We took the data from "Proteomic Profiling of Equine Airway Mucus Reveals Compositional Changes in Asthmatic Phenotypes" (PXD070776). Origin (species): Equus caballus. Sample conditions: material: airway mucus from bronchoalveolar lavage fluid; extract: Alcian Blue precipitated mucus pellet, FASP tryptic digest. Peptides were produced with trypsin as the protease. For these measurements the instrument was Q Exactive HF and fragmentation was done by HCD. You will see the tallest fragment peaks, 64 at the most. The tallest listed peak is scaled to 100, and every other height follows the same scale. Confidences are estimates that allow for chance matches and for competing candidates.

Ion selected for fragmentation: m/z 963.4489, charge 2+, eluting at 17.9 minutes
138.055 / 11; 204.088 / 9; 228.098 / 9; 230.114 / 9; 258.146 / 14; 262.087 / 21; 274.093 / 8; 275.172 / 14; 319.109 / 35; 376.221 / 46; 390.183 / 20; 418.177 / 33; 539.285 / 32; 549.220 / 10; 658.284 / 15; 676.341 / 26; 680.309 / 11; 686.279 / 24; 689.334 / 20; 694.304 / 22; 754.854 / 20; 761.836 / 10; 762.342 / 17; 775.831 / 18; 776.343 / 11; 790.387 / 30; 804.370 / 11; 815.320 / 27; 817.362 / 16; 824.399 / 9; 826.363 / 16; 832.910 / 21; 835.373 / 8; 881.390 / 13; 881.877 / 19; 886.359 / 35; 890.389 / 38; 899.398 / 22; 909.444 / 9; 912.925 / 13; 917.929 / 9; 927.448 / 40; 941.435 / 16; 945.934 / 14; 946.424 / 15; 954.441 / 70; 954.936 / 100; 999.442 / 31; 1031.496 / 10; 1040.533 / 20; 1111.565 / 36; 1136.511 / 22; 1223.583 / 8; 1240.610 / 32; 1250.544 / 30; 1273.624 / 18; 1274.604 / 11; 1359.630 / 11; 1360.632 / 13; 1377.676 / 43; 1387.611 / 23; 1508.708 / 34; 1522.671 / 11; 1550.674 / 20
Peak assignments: y2 at 275.172, y3 at 376.221, y4 at 539.285, y5 at 676.341, y6 at 790.387, y7 at 927.448, y8 at 1040.533, y9 at 1111.565, y10 at 1240.610, y11 at 1377.676, y11^2 at 689.334, y12 at 1508.708, y12^2 at 754.854, y14^2 at 832.910, y15^2 at 912.925, b2 at 262.087, b3 at 319.109, b4 at 418.177, b5 at 549.220, b6 at 686.279, b7 at 815.320, b8 at 886.359, b9 at 999.442, b10 at 1136.511, b11 at 1250.544, b12 at 1387.611, b12^2 at 694.304, b13 at 1550.674, b13^2 at 775.831, b14^2 at 826.363, b15^2 at 890.389, y2-NH3 at 258.146, y7-H2O at 909.444, y10-NH3 at 1223.583, y11-NH3 at 1360.632, y14-NH3^2 at 824.399, b14-H2O^2 at 817.362, b15-H2O^2 at 881.390, b15-NH3^2 at 881.877, a4 at 390.183, a6 at 658.284, a13 at 1522.671, parent-H2O^2 at 954.441, parent-NH3^2 at 954.936, int. TQ at 230.114
Likeliest peptide: TC(cam)GVMHEALHNHYTQK
Confidence: 0.99
Modifications: carbamidomethylation on C2; Formula: C81H124N26O25S2; Monoisotopic mass: 1924.8672 Da; Error: +8.3 ppm; Share of listed intensity explained: 83%; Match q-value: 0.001; Protein match: Immunoglobulin gamma 1 heavy chain constant region (IGHC1, Q95M34); Taxon: Equus caballus; Neutral mass: 1924.883 Da; Cleavage: one end was not made by the enzyme; Order taken from the database: none